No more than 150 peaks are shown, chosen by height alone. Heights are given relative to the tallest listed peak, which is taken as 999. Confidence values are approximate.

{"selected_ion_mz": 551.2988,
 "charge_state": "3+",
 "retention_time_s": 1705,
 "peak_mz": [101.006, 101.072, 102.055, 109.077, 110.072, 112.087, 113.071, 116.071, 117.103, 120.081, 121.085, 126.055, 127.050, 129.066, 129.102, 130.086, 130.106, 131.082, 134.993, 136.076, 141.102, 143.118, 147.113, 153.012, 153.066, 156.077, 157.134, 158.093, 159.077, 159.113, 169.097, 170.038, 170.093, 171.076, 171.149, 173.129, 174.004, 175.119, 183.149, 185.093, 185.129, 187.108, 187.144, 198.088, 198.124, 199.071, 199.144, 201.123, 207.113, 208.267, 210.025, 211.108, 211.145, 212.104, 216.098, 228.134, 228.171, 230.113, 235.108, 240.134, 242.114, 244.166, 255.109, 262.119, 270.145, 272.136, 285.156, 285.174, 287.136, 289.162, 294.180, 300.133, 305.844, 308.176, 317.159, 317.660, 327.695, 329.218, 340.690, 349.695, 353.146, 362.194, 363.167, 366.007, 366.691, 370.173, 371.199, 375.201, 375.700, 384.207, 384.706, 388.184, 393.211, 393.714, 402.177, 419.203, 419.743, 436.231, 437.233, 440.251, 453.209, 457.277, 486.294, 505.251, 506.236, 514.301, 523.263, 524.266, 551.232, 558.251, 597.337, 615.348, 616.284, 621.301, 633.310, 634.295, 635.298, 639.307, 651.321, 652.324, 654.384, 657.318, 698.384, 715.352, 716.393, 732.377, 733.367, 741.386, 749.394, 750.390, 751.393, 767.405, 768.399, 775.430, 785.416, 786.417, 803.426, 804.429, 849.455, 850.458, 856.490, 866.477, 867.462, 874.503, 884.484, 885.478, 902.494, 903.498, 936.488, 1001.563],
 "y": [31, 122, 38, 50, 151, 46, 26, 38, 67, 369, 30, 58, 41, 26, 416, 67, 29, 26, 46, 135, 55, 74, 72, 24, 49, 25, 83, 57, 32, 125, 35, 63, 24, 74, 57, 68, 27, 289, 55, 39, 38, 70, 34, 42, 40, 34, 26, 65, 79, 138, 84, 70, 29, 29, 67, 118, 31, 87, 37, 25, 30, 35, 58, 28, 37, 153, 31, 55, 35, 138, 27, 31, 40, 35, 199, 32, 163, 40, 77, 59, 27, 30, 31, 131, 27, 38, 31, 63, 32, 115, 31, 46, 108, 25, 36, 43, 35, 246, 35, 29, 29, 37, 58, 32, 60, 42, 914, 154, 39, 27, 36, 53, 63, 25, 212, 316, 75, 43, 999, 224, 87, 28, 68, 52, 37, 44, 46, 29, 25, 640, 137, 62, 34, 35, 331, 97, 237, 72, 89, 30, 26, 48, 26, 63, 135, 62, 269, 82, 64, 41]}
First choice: KVTQGTTSVVQSFNR
Est. probability: 0.99
Modified residues: none | Formula: C70H118N22O24 | Mass error: +3.4 ppm | Bond coverage: 13 of 14 | Neutral mass: 1650.875 Da | Cleavage: one end was not made by the enzyme | Residues the ladder does not order: K1-V2
Fragment assignments:
ion	m/z
immonium Q	101.072
immonium R-NH3	112.087
immonium F	120.081
immonium F M+1	121.085
int(GT-CO)	131.082
y1-NH3	158.093
int(GT)	159.077
int(SV-CO)	159.113
int(SV-H2O)	169.097
int(VV-CO)	171.149
int(VT-CO)	173.129
y1	175.119
int(SV)	187.108
int(QS-H2O)	198.088
int(VV)	199.144
int(VT)	201.123
int(SF-CO)	207.113
b2-NH3	211.145
int(TQ-H2O)	212.104
int(QS)	216.098
int(VQ)	228.134
b2	228.171
int(TQ)	230.113
int(SF)	235.108
int(FN)	262.119
y2-NH3	272.136
int(TQG)	287.136
y2	289.162
b6^2	308.176
y5-H2O^2	317.159
y5-H2O^2 M+1	317.660
b3	329.218
b7-H2O^2	349.695
int(QSF)	363.167
y6-H2O^2	366.691
int(TQGT)	388.184
b8-H2O^2	393.211
b8-H2O^2 M+1	393.714
y3-NH3	419.203
y3	436.231
y3 M+1	437.233
b4-NH3	440.251
b4	457.277
y4-H2O	505.251
y4-NH3	506.236
b5	514.301
y4	523.263
y4 M+1	524.266
b6-H2O	597.337
b6	615.348
y5-H2O	633.310
y5-NH3	634.295
y5-NH3 M+1	635.298
y5	651.321
y5 M+1	652.324
b7-H2O	698.384
b7	716.393
y6-H2O	732.377
y6-NH3	733.367
y6	750.390
y6 M+1	751.393
a8	775.430
b8-H2O	785.416
b8-H2O M+1	786.417
b8	803.426
b8 M+1	804.429
y7	849.455
y7 M+1	850.458
a9	874.503
b9-H2O	884.484
b9	902.494
b9 M+1	903.498
y8	936.488
b10	1001.563

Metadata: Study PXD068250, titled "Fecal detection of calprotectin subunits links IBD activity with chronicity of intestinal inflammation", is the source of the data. The specimen is from Homo sapiens. The protease here was trypsin. Spectra were recorded on Orbitrap Eclipse using HCD fragmentation.